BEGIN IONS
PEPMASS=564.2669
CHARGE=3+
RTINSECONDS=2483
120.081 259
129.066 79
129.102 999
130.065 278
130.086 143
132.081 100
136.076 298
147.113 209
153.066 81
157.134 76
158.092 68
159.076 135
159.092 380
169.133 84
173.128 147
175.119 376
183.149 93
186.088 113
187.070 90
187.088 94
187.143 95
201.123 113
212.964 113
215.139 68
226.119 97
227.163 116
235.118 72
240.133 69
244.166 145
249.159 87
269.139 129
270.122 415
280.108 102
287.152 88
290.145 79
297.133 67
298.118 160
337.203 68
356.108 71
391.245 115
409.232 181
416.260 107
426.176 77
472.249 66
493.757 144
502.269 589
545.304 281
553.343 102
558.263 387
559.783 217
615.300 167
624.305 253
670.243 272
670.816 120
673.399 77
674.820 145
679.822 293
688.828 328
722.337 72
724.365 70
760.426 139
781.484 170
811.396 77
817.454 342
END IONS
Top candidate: QWEEDWGSKEQLR, 0.99
PTMs: none | Molecular formula: C74H107N21O25 | Theoretical neutral mass: 1689.7747 Da | Precursor mass error: +2.5 ppm | Matched intensity: 46% | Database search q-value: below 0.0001 | Species: Bos taurus | Residues the ladder does not order: Q1-W2, Q11-L12
Peaks accounted for: y1 175.119, y3 416.260, y4 545.304, y5 673.399, y5++ 337.203, y6 760.426, y7 817.454, y7++ 409.232, y8++ 502.269, y9++ 559.783, y10++ 624.305, y11++ 688.828, y1-NH3 158.092, y8-NH3++ 493.757, y10-H2O++ 615.300, y11-H2O++ 679.822, b2-H2O 297.133, b2-NH3 298.118, b3-H2O 426.176, b5-H2O 670.243, a2 287.152, precursor-H2O+++ 558.263, Imm-W 159.092

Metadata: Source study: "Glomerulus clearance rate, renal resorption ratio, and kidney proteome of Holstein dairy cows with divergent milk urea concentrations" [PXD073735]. Source species: Bos taurus. Recorded for this sample: strain: German Holstein; material: kidney cortex and medulla; medium: total mixed ration, 15% crude protein. The digest was prepared with trypsin. Instrument = Q Exactive HF.